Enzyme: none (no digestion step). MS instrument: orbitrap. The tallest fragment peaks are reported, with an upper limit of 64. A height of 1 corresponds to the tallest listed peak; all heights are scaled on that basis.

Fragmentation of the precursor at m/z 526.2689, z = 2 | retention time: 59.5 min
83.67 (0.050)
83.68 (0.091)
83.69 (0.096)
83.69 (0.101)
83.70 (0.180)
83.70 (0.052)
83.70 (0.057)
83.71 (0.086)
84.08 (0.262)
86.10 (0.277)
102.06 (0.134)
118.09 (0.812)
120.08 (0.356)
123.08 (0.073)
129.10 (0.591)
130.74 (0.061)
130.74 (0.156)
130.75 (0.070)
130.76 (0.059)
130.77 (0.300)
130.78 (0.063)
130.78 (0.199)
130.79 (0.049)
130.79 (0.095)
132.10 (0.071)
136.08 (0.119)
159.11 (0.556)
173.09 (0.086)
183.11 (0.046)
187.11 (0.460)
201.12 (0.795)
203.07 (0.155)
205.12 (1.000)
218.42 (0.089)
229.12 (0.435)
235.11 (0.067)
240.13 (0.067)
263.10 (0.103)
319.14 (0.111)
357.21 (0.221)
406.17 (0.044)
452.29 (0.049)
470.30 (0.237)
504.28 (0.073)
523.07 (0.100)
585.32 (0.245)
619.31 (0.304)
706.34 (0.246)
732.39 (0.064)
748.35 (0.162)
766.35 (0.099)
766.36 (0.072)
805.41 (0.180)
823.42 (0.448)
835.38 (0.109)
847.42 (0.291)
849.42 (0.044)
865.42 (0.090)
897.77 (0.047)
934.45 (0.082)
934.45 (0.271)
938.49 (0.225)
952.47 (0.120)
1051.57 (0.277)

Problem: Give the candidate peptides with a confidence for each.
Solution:
1) VEKIDFDSV, secure, 99%

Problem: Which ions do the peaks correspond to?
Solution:
84.08  imm K-NH3
86.10  imm L/I
102.06  imm E
118.09  y1
120.08  imm F
187.11  y2-H2O
201.12  a2
203.07  int DS
205.12  y2
229.12  b2
235.11  int DF-CO
263.10  int DF
357.21  b3
452.29  b4-H2O
470.30  b4
504.28  int KIDF
585.32  b5
732.39  b6
805.41  y7-H2O
823.42  y7
847.42  b7
934.45  b8
952.47  y8

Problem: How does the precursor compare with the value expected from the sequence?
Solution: Calculation gives m/z 526.2689, hence an error of -0.1 ppm.

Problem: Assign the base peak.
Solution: That's y2 at m/z 205.12, in other words the last 2 residues (SV), charge 1+.

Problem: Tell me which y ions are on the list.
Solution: y1, y2, y7 and y8.